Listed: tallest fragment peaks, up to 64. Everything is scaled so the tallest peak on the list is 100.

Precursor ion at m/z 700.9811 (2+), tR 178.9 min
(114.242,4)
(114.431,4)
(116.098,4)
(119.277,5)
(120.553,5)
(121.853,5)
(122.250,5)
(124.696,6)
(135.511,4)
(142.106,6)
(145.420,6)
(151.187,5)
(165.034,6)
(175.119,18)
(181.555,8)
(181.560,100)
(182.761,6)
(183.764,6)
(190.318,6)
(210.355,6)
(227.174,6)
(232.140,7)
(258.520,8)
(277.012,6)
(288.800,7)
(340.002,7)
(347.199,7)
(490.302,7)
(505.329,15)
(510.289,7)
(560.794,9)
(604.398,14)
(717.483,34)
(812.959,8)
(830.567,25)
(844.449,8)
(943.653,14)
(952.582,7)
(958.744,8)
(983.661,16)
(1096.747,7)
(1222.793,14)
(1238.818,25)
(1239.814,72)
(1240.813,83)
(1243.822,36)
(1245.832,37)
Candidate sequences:
1. [TMTpro]-LSVLLLLLGR: confident
Modified residues: a TMTpro tag on the N-terminus | Chemical formula: C60[13C]7H122N14[15N]2O15 | Monoisotopic mass: 1399.9451 Da | Matched intensity: 20% | Bond coverage: 8 of 9 | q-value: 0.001 | Source protein: Transmembrane protein 250 (TMEM250, H0YL14) | Residues: 94-103 | Species: Homo sapiens | Measured neutral mass: 1399.948 Da
Explained peaks:
(114.242,4) unknown
(114.431,4) unknown
(116.098,4) unknown
(119.277,5) unknown
(120.553,5) unknown
(121.853,5) unknown
(122.250,5) unknown
(124.696,6) unknown
(135.511,4) unknown
(142.106,6) unknown
(145.420,6) unknown
(151.187,5) unknown
(165.034,6) unknown
(175.119,18) y1
(181.555,8) unknown
(181.560,100) unknown
(182.761,6) unknown
(183.764,6) unknown
(190.318,6) unknown
(210.355,6) unknown
(227.174,6) unknown
(232.140,7) y2
(258.520,8) unknown
(277.012,6) unknown
(288.800,7) unknown
(340.002,7) unknown
(347.199,7) unknown
(490.302,7) unknown
(505.329,15) b2
(510.289,7) unknown
(560.794,9) unknown
(604.398,14) b3
(717.483,34) b4
(812.959,8) unknown
(830.567,25) b5
(844.449,8) unknown
(943.653,14) b6
(952.582,7) unknown
(958.744,8) unknown
(983.661,16) y9
(1096.747,7) unknown
(1222.793,14) unknown
(1238.818,25) unknown
(1239.814,72) unknown
(1240.813,83) unknown
(1243.822,36) unknown
(1245.832,37) unknown

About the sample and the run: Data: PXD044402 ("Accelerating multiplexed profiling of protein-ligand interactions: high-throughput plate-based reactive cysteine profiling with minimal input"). Sample source (organism): Homo sapiens. The study develops a plate-based, low-input, 18-plex TMT reactive cysteine profiling platform and uses it to screen electrophile libraries and covalent drugs for cysteine engagement in native human cell proteomes. Compound-treated lysates are labelled with a desthiobiotin iodoacetamide probe, multiplexed with TMT, enriched on streptavidin and analysed by LC-MS/MS. Recorded for this sample: strain: HEK293T; material: cell lysate; extract: DBIA-labelled cysteine peptides, streptavidin enrichment. Digest: trypsin. Run on Orbitrap Eclipse, fragmented with HCD.